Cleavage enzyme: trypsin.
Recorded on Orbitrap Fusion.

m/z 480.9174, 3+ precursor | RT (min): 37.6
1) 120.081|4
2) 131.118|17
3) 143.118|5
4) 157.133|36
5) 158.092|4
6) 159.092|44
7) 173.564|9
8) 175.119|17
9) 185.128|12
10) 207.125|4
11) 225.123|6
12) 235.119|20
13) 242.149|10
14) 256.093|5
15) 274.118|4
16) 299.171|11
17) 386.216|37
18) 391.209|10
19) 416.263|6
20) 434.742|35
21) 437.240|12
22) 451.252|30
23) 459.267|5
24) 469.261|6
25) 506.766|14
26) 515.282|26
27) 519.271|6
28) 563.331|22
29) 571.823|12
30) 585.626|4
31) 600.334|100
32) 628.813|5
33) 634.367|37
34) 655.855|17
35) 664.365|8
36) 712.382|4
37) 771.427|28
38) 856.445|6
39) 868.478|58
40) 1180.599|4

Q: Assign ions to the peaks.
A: 120.081 = F immonium; 157.133 = a2; 158.092 = y1-NH3; 159.092 = W immonium; 175.119 = y1; 185.128 = b2; 207.125 = internal PH-CO; 235.119 = internal PH; 242.149 = internal GLA; 386.216 = y7 2+; 416.263 = y4; 434.742 = y8 2+; 519.271 = y9-NH3 2+; 563.331 = y5; 628.813 = y11 2+; 634.367 = y6; 771.427 = y7; 868.478 = y8

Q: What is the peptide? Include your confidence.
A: LASDWPHAFGLAR (99%)

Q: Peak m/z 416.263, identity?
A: Ion y4 is the peak at m/z 416.263: the last 4 residues (GLAR), charge 1+.

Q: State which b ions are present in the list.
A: b2.

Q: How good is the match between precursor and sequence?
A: Calc. m/z 480.9176, error -0.4 ppm.

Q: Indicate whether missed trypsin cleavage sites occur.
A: None were missed.